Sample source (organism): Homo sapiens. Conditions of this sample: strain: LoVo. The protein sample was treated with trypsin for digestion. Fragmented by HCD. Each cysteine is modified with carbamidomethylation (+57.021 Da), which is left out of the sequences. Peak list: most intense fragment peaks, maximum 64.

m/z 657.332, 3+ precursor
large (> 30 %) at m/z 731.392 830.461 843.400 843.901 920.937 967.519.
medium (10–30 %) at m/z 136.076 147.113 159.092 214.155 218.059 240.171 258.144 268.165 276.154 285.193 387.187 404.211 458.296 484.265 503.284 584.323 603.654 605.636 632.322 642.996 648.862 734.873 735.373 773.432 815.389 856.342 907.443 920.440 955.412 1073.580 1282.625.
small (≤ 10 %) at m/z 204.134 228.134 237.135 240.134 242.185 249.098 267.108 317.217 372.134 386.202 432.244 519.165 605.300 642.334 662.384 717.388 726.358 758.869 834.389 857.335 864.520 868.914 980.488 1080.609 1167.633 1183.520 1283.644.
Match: (+43.01)-IKGCWDSIHVVEVQEK
Estimated confidence: near certain
Formula: C86H136N24O27S
Theoretical neutral mass: 1968.9727 Da
Protein: F-actin-capping protein subunit beta (CAPZB, P47756)
Protein positions: 144-159
Measured neutral mass: 1968.974 Da
Residues the ladder does not order: G3-C4, W5-D6
Peak labels:
147.113 → y_1
159.092 → imm. W
218.059 → int(GC)
228.134 → int(VQ)
237.135 → int(HV)
258.144 → y_2-H2O
268.165 → b_2-NH3
276.154 → y_2
285.193 → b_2
386.202 → y_3-H2O
387.187 → y_3-NH3
404.211 → y_3
484.265 → y_8^2
503.284 → y_4
519.165 → int(GCWD)
584.323 → y_10^2
605.300 → y_15^3
632.322 → y_5
726.358 → y_12-NH3^2
731.392 → y_6
734.873 → y_12^2
735.373 → y_12^2 iso1
830.461 → y_7
834.389 → y_14-H2O^2
843.400 → y_14^2
843.901 → y_14^2 iso1
907.443 → y_15^2
967.519 → y_8
1080.609 → y_9
1167.633 → y_10